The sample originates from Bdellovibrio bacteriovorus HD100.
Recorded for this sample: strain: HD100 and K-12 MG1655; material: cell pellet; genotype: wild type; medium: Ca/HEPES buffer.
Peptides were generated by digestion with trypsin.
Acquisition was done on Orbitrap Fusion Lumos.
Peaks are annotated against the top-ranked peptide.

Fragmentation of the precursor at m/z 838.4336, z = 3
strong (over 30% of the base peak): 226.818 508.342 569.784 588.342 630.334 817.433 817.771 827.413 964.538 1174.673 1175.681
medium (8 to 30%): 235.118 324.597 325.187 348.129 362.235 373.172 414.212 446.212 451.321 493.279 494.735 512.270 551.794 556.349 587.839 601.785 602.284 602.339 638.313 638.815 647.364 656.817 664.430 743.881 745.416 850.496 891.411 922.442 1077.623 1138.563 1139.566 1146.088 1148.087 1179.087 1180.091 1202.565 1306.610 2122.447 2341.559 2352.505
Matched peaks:
y1: 451.32
y2: 508.34
y4: 664.43
y6: 850.50
y8: 964.54
y9: 1077.62
y10: 1174.67
y10++: 587.84
b1: 362.24
b2: 493.28
b3: 630.33
b5: 891.41
b5++: 446.21
b6++: 494.74
b8: 1202.57
b8++: 601.79
y11-H2O++: 647.36
b5-CH4SO: 827.41
b8-CH4SO: 1138.56
a3: 602.34
PLGG internal: 325.19
b8++ iso1: 602.28
b8-CH4SO iso1: 1139.57
y10 iso1: 1175.68
Candidate: (tmtpro)-GMHM(ox)NPVDHPLGGGEGVGK(tmtpro)
Conf.: 99%
Formula: C95[13C]14H175N27[15N]4O32S2; Calculated monoisotopic mass: 2512.2812 Da; Error: -0.9 ppm; Explained intensity: 50%; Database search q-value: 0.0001; Source protein: Large ribosomal subunit protein uL2 (rplB, Q6MJ17); Residues: 222-240; Species: Bdellovibrio bacteriovorus; Precursor neutral mass: 2512.279 Da